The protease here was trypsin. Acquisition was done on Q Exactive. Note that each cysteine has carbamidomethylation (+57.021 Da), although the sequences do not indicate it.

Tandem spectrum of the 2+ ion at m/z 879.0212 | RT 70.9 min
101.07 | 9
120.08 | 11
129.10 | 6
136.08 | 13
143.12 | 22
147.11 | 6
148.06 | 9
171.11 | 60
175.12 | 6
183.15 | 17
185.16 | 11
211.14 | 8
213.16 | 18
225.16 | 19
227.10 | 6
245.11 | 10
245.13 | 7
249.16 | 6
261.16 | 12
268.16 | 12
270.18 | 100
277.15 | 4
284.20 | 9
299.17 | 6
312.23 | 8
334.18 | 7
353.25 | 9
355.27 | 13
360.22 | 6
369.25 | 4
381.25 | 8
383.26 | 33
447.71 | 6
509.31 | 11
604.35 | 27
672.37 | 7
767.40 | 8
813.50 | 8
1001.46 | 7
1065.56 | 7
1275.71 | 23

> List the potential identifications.
AVVIVPIGLQYPFVNK
Confidence: 99%

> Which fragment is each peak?
b3 = 270.18; b2 = 171.11; b4 = 383.26; y5 = 604.35; y11 = 1275.71; a2 = 143.12; int VI = 213.16; int PI-CO = 183.15; a4 = 355.27; imm. Y = 136.08; int PIG = 268.16; y2 = 261.16; int VI-CO = 185.16; int PIGLQ = 509.31; imm. F = 120.08; imm. Q = 101.07; int IGL = 284.20; y6 = 767.40; int PIGL = 381.25; int PI = 211.14; int VVI = 312.23; int PF = 245.13; int PIGLQY = 672.37; y9 = 1065.56; y1 = 147.11; int GLQ = 299.17; y3 = 360.22; y1-H2O = 129.10

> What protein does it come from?
Phospholipid/glycerol acyltransferase (Synpcc7942_1295, Q31NP4), residues 199 to 214 (other genes whose proteins hold it: 1).

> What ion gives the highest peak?
Ion: b3. m/z: 270.18. Corresponds to the first 3 residues (AVV), charge 1+.

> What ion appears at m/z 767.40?
Ion: y6. m/z: 767.40. Corresponds to the last 6 residues (YPFVNK), charge 1+.

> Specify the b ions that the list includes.
b2, b3 and b4.